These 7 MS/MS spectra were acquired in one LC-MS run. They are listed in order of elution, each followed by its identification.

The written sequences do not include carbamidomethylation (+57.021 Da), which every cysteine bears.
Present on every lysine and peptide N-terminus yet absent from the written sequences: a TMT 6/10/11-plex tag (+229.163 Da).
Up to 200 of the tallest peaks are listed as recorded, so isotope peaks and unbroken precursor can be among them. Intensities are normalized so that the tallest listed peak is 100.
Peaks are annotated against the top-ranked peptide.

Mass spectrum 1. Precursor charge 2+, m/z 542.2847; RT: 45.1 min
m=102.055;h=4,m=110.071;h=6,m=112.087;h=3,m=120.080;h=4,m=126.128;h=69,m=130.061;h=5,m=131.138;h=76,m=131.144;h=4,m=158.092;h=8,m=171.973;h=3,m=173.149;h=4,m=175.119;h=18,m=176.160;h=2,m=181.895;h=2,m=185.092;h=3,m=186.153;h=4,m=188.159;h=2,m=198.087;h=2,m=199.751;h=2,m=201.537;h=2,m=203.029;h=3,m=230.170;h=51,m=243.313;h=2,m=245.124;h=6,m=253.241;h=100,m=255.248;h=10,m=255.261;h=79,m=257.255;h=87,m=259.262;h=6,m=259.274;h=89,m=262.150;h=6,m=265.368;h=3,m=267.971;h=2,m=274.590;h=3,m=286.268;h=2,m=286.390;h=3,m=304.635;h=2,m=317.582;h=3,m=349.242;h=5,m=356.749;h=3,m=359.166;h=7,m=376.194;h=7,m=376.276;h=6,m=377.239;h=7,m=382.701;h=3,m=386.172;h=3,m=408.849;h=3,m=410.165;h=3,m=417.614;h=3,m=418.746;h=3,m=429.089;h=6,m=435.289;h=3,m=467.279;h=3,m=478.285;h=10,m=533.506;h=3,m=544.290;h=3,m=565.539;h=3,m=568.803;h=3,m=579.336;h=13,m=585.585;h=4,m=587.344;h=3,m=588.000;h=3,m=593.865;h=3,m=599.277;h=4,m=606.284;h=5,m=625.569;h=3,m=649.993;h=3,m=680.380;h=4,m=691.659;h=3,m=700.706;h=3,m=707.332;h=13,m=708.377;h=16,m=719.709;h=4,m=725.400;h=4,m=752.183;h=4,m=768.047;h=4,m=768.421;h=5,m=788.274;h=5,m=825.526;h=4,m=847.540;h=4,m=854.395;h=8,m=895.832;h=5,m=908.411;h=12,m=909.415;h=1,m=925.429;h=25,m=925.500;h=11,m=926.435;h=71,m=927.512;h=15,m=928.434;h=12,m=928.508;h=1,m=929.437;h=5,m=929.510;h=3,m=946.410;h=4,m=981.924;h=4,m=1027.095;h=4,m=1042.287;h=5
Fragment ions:
y1 +R 175.119
y2 +S 262.150
y3 +N 376.194
y5 +TE 606.284
y6 +T 707.332
b1 +F 377.239
b2 +T 478.285
b3 +T 579.336
b4 +E 708.377
y1-NH3 158.092
y2-NH3 245.124
y3-NH3 359.166
a1 349.242
a4 680.380
immonium E 102.055
immonium R-NH3 112.087
immonium F 120.080
cleaved tag 230.170
reporter 126.128
reporter 131.138
reporter 131.144
Candidate peptides:
1. FTTENSR | highly likely
Mass error: -1.0 ppm; Matched intensity: 32%; Backbone bonds with an ion: 6 of 6; Measured neutral mass: 1082.555 Da

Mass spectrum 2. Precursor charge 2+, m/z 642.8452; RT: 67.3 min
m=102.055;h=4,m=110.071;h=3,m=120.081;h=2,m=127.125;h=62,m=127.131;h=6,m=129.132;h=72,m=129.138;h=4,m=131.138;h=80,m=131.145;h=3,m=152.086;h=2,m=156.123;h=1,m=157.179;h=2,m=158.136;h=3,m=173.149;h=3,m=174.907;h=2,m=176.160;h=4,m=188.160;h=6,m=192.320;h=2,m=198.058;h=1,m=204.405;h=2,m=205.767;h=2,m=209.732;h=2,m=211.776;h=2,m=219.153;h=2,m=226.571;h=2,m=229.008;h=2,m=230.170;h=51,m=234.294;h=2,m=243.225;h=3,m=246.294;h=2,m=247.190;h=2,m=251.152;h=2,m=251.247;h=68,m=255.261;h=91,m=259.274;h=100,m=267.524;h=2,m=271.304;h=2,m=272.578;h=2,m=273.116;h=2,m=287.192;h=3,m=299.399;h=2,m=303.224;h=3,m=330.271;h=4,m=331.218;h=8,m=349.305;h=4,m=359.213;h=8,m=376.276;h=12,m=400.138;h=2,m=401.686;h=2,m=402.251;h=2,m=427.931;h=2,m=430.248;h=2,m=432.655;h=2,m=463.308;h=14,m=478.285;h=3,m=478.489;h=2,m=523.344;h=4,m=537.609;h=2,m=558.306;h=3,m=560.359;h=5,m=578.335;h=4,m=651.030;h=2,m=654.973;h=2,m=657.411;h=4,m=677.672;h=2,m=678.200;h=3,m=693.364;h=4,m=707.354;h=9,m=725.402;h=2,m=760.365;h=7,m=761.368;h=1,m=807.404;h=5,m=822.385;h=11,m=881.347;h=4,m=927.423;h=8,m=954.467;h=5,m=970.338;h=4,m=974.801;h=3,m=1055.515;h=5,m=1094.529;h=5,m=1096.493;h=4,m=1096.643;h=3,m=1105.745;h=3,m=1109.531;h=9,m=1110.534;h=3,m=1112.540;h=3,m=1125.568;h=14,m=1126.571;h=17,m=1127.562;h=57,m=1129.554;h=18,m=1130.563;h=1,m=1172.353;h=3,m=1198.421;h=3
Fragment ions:
y1 +K 376.276
y2 +S 463.308
y3 +D 578.335
y4 +D 693.364
y5 +N 807.404
y6 +F 954.467
b1 +T 331.218
b2 +F 478.285
b4 +ND 707.354
b5 +D 822.385
a1 303.224
immonium F 120.081
cleaved tag 230.170
reporter 127.125
reporter 127.131
reporter 129.132
reporter 129.138
reporter 131.138
reporter 131.145
Candidate peptides:
1. TFNDDSK | highly likely
Mass error: -0.4 ppm; Matched intensity: 39%; Backbone bonds with an ion: 6 of 6; Measured neutral mass: 1283.676 Da

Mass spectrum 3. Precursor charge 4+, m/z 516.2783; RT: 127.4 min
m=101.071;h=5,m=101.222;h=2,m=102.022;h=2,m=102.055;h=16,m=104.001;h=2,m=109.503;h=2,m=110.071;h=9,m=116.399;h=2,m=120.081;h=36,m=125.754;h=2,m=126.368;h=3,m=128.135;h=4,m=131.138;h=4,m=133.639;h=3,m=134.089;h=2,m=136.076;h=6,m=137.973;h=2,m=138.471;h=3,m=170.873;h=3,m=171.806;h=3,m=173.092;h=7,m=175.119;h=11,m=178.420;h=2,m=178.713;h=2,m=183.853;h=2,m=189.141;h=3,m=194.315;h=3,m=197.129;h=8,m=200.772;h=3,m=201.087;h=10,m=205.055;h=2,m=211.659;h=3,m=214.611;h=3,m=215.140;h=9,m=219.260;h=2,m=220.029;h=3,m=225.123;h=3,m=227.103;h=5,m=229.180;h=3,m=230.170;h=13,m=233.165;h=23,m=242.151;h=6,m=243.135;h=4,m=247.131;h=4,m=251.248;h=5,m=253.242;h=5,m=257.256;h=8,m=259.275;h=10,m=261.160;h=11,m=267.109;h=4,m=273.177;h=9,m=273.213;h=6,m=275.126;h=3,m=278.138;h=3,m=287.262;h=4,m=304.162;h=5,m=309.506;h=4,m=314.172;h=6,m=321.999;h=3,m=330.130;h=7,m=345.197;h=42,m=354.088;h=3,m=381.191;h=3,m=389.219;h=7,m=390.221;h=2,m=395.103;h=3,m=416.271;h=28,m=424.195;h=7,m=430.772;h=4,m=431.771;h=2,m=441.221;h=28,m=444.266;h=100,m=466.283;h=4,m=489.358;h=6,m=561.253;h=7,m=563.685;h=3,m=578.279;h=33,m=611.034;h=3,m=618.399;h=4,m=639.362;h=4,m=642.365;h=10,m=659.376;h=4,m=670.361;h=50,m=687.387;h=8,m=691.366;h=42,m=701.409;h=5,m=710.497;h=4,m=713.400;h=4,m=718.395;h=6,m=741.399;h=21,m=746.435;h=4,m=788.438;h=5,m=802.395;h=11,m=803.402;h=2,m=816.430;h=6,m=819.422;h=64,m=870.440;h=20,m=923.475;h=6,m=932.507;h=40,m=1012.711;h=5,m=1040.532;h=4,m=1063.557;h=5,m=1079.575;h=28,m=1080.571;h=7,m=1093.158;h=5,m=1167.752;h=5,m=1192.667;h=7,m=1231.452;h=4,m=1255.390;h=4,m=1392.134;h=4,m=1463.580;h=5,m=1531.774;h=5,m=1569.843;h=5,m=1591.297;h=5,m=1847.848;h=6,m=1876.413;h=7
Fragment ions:
y1 +R 175.119
y2 +E 304.162
y3 +H 441.221
y4 +H 578.279
y5 +L 691.366
y6 +Q 819.422
y7 +L 932.507
y8 +F 1079.575
y9 +I 1192.667
b1 +D 345.197
b2 +V 444.266
b4 +PE 670.361
b5 +A 741.399
b6 +E 870.440
y3-NH3 424.195
y4-NH3 561.253
y6-NH3 802.395
a2 416.271
a4 642.365
a5 713.400
internal-EA-CO 173.092
internal-VP 197.129
internal-EA 201.087
internal-EI-CO 215.140
internal-EI-H2O 225.123
internal-PE 227.103
internal-IF-CO 233.165
internal-LQ 242.151
internal-EI 243.135
internal-HH-CO 247.131
internal-IF 261.160
internal-HE 267.109
internal-HH 275.126
internal-AEI 314.172
internal-EAE 330.130
internal-FLQ 389.219
immonium Q 101.071
immonium E 102.055
immonium H 110.071
immonium F 120.081
cleaved tag 230.170
reporter 128.135
reporter 131.138
internal-FLQ 13C 390.221
y6-NH3 13C 803.402
y8 13C 1080.571
Candidate peptides:
1. DVPEAEIFLQLHHER | almost certain
Mass error: -0.3 ppm; Matched intensity: 73%; Backbone bonds with an ion: 13 of 14; Measured neutral mass: 2061.084 Da

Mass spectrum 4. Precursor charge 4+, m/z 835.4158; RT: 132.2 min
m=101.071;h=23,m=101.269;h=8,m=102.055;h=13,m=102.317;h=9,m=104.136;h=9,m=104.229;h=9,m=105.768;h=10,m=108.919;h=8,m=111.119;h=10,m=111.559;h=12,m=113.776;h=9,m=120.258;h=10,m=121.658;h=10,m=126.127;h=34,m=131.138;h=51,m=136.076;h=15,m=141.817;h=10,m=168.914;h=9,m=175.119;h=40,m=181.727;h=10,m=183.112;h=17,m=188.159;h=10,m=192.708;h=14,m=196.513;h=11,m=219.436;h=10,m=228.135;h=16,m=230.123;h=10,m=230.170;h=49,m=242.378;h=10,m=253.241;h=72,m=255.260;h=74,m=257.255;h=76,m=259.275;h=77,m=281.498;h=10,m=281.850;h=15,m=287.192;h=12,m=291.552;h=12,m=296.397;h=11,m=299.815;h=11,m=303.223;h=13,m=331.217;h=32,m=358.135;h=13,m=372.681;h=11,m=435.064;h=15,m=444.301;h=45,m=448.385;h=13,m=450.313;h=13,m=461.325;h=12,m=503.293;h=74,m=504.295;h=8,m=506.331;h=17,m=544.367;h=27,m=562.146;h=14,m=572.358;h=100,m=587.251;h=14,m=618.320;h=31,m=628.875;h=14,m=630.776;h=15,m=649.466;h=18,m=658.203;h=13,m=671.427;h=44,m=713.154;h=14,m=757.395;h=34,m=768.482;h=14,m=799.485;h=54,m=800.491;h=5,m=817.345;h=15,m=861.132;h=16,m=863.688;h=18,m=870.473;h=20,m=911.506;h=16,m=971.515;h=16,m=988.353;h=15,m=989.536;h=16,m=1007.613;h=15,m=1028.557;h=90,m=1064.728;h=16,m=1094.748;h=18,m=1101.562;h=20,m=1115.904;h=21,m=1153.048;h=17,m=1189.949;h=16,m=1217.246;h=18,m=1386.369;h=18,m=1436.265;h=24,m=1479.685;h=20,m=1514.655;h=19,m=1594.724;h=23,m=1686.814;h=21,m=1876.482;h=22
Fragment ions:
y1 +R 175.119
y4 +LTN 503.293
y5 +D 618.320
b1 +T 331.217
b2 +L 444.301
b3 +Q 572.358
b4 +V 671.427
b5 +Q 799.485
b7 +ND 1028.557
y6-NH3 757.395
y7-NH3 870.473
y8-NH3 971.515
y13-NH3 1594.724
a1 303.223
a3 544.367
internal-QND 358.135
immonium Q 101.071
immonium E 102.055
immonium Y 136.076
cleaved tag 230.170
reporter 126.127
reporter 131.138
y4 13C 504.295
b5 13C 800.491
Candidate peptides:
1. TLQVQNDQASQREDSYEETIRDLTNR | highly likely
Mass error: +0.1 ppm; Matched intensity: 42%; Backbone bonds with an ion: 9 of 25; Measured neutral mass: 3337.634 Da

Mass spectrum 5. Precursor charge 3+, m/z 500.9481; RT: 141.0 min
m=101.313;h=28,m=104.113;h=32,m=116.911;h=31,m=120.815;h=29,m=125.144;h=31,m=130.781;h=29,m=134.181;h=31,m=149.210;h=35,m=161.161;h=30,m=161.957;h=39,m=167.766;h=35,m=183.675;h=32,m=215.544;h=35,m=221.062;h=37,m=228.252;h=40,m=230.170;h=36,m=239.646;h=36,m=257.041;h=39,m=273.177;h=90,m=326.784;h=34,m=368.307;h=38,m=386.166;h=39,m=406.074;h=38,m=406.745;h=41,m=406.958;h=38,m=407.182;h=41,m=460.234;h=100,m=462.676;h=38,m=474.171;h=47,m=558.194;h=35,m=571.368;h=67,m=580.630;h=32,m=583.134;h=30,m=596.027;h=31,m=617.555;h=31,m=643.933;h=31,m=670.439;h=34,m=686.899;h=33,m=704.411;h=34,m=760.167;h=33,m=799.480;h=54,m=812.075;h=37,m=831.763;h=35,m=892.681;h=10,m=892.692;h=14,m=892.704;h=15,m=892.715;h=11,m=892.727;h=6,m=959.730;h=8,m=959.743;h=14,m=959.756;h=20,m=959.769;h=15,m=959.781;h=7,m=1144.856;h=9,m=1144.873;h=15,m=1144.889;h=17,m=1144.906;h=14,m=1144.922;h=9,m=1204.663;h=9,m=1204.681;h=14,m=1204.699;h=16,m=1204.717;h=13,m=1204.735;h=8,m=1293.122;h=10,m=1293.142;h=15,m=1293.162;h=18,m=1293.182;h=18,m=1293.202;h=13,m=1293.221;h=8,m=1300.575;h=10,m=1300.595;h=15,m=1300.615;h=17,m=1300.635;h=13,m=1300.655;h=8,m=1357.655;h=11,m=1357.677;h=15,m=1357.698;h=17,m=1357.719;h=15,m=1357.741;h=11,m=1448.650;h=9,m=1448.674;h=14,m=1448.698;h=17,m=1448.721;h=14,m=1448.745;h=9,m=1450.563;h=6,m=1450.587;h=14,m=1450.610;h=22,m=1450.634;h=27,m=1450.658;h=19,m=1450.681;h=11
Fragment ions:
y4 460.234
b3 +VLE 571.368
b4 +V 670.439
b5 +E 799.480
cleaved tag 230.170
Candidate peptides:
1. VLEVEIEPGMR | highly likely
Mass error: +0.3 ppm; Matched intensity: 13%; Backbone bonds with an ion: 4 of 10; Measured neutral mass: 1499.822 Da

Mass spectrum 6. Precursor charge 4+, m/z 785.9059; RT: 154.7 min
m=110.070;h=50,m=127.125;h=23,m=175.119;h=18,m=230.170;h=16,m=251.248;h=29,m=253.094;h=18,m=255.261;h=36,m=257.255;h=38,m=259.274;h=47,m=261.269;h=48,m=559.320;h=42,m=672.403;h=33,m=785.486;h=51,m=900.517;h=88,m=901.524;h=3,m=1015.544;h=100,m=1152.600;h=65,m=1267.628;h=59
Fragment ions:
y1 +R 175.119
y5 559.320
y6 +L 672.403
y8 +DL 900.517
y9 +D 1015.544
y10 +H 1152.600
y11 +D 1267.628
internal-DH 253.094
immonium H 110.070
cleaved tag 230.170
reporter 127.125
y8 13C 901.524
Candidate peptides:
1. KVVITDEGDDDDLDHDDLLAEAIR | highly likely
Mass error: +0.6 ppm; Matched intensity: 67%; Backbone bonds with an ion: 7 of 23; Measured neutral mass: 3139.594 Da

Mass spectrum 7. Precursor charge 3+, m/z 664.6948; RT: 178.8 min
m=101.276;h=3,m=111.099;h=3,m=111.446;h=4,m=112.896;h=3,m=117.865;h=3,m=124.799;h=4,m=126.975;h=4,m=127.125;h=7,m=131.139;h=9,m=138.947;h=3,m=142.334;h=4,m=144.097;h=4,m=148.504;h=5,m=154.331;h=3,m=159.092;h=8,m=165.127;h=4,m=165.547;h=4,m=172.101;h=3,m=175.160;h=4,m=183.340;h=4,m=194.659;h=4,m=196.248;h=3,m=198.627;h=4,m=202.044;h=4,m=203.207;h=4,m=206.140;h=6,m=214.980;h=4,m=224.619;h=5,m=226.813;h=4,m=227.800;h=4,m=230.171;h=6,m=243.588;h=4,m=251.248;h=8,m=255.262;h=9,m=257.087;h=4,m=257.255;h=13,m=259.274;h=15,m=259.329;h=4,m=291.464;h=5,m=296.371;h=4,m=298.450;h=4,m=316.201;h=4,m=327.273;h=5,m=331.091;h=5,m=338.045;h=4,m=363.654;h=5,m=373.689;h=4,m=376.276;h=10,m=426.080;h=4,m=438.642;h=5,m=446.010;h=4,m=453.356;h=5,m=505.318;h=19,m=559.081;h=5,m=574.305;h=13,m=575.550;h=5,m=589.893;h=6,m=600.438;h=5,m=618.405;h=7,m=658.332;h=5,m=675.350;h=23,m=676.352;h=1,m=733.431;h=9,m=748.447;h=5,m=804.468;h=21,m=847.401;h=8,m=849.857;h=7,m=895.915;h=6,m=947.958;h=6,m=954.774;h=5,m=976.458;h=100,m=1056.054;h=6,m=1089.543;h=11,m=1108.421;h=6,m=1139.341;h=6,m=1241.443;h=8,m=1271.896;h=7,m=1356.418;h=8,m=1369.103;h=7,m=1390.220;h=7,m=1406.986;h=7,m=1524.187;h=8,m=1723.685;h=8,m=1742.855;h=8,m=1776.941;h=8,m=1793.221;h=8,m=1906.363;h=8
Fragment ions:
y1 +K 376.276
y2 +E 505.318
y3 +I 618.405
y4 +D 733.431
y5 +A 804.468
b3 +ENT 574.305
b4 +T 675.350
b6 +WD 976.458
b7 +L 1089.543
immonium W 159.092
cleaved tag 230.171
reporter 127.125
reporter 131.139
b4 13C 676.352
Candidate peptides:
1. ENTTWDLVADIEK | almost certain
Mass error: +0.4 ppm; Matched intensity: 39%; Backbone bonds with an ion: 9 of 12; Measured neutral mass: 1991.063 Da

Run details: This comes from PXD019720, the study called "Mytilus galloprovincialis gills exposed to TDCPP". Organism of origin: Mytilus galloprovincialis. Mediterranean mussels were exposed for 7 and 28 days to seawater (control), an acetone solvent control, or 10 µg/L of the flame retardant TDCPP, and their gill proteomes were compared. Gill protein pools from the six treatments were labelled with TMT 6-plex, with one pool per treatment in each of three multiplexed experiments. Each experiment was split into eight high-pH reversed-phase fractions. Sample details: run type: fraction series; material: gills; mixed conditions: control, solvent control (acetone) and TDCPP 10 µg/L at 7 and 28 days; extract: high pH reversed-phase peptide fraction; fraction: fraction 3. Proteolysis was carried out with trypsin. The measurements were made on LTQ Orbitrap Elite.